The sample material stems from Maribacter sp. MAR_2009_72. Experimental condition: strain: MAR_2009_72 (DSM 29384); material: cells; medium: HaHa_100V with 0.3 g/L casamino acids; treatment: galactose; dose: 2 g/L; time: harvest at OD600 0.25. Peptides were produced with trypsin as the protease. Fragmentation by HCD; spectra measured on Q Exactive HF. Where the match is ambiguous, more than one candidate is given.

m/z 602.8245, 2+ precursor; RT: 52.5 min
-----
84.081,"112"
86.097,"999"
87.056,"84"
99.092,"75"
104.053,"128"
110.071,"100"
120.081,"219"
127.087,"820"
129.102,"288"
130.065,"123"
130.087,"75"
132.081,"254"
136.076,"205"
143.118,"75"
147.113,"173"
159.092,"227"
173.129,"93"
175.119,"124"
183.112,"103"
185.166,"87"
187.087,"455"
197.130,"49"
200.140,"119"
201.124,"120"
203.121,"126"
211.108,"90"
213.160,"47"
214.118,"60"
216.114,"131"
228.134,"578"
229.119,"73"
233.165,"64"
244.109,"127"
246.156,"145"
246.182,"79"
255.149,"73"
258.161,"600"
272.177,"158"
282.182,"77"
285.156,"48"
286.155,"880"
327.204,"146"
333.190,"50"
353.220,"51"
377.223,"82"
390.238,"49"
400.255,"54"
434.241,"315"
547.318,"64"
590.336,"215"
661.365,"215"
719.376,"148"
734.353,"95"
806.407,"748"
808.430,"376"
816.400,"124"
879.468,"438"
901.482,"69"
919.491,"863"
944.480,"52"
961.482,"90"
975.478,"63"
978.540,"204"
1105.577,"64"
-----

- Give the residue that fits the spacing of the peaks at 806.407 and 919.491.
  Taking the difference yields 113.084, in agreement with leucine or isoleucine (L/I), residue mass 113.084.

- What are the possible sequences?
  VWLSEGVGMVK
How sure: fairly high
Close rivals: VWISEGVGMVK - very low
The sequence fits with Ile and with Leu.

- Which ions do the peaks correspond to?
  147.113 (y1), 246.182 (y2), 377.223 (y3), 434.241 (y4), 590.336 (y6), 719.376 (y7), 806.407 (y8), 919.491 (y9), 1105.577 (y10), 286.155 (b2), 129.102 (y1-18), 130.087 (y1-17), 901.482 (y9-18), 258.161 (a2), 173.129 (int(LS-28)), 183.112 (int(LS-18)), 201.124 (int(LS)), 214.118 (int(GVG)), 84.081 (immonium K-17), 86.097 (immonium L/I), 104.053 (immonium M), 159.092 (immonium W)

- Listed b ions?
  b2.